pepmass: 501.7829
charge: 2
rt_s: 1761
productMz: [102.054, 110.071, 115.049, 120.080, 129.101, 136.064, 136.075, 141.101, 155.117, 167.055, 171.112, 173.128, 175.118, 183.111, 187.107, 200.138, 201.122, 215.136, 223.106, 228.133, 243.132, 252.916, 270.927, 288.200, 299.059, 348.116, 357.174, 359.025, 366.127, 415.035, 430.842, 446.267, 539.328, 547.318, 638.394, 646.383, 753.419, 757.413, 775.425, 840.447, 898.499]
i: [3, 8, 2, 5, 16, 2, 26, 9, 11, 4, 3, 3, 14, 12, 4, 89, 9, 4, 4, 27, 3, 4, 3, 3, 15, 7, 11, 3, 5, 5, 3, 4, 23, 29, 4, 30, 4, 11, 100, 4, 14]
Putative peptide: NIEVTSAIR, 99%
PTMs: none | Chemical formula: C42H75N13O15 | Precursor mass error: +0.7 ppm | Explained intensity: 65% | Bond coverage: 6 of 8 | Source protein: Sigma-54 modulation protein, putative (VC_0706, Q9KU23) | Species: Vibrio cholerae | Measured neutral mass: 1001.551 Da
Fragment matches:
- imm(E), 102.05
- int VT-CO, 173.13
- y1+, 175.12
- int VT-H2O, 183.11
- a2+, 200.14
- int VT, 201.12
- int IE-CO, 215.14
- b2+, 228.13
- int IE, 243.13
- y2+, 288.20
- b3+, 357.17
- y4+, 446.27
- y5+, 547.32
- y6+, 646.38
- y7-H2O+, 757.41
- y7+, 775.43

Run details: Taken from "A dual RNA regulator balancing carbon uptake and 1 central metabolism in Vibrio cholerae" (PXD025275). Organism of origin: Vibrio cholerae O1 biovar El Tor str. N16961. Recorded for this sample: material: cell lysate immunoprecipitate; genotype: wild type with SPA-tagged vcdP over-expression plasmid; treatment: anti-FLAG pull-down; medium: LB; time: mid-log phase. The digesting enzyme was trypsin. Fragmentation by HCD; spectra measured on Q Exactive Plus.